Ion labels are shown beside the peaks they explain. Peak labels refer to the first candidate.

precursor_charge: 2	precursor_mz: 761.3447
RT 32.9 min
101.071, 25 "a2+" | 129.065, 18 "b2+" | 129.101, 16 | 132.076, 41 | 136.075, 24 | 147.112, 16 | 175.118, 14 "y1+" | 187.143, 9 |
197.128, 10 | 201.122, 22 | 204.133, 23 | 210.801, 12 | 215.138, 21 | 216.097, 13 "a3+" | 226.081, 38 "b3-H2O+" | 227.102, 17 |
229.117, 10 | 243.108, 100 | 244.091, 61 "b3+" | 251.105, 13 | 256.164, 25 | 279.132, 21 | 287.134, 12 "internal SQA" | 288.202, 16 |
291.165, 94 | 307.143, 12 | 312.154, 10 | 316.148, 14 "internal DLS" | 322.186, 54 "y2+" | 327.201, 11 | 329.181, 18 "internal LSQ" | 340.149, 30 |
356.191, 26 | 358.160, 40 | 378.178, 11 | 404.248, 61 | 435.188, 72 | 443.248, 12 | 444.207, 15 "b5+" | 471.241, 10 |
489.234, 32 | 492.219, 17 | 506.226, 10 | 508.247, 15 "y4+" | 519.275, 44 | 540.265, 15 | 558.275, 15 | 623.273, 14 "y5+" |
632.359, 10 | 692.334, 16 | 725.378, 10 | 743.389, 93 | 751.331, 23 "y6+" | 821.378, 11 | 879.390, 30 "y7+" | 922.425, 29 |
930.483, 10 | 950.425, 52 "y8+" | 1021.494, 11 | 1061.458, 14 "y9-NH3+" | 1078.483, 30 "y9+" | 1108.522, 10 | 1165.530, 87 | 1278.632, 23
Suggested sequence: GADLSQAQQDADFR [99%]
Modifications: none; Theoretical neutral mass: 1520.6855 Da; Error: -7.0 ppm; Bonds covered: 10 of 13

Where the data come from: Taxonomy: Actinia fragacea. Sample details: extract: SDT buffer protein extract, trypsin digest. The peptides come from proteins digested with trypsin. For these measurements the instrument was Q Exactive HF and fragmentation was done by HCD.